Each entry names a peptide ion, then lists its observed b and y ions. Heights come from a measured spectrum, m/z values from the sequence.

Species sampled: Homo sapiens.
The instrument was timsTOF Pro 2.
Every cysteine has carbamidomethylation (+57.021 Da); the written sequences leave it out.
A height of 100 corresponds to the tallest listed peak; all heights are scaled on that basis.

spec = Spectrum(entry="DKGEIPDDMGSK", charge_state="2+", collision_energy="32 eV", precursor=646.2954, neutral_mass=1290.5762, ms2=[(234.145,42,"y2"),(430.193,44,"b4"),(537.234,80,"y5"),(543.277,94,"b5"),(749.313,100,"y7"),(862.398,32,"y8"),(870.384,41,"b8"),(1048.462,65,"y10")])

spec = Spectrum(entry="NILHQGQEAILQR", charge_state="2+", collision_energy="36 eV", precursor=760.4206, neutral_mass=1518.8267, ms2=[(228.134,58,"b2"),(341.218,56,"b3"),(416.262,95,"y3"),(478.277,59,"b4"),(529.346,34,"y4"),(600.383,60,"y5"),(606.336,89,"b5"),(729.425,23,"y6"),(791.416,47,"b7"),(857.484,57,"y7"),(914.505,84,"y8"),(920.458,72,"b8"),(991.496,27,"b9"),(1042.564,100,"y9"),(1104.580,46,"b10"),(1179.623,64,"y10"),(1292.707,10,"y11"),(1345.722,30,"b12")])

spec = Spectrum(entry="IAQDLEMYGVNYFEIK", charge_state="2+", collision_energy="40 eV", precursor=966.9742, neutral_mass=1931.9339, ms2=[(389.239,46,"y3"),(428.214,26,"b4"),(536.308,78,"y4"),(541.298,58,"b5"),(670.341,28,"b6"),(813.414,17,"y6"),(912.483,47,"y7"),(964.444,100,"b8"),(969.504,29,"y8"),(1021.466,8,"b9"),(1132.567,57,"y9"),(1263.608,18,"y10"),(1673.752,37,"b14")])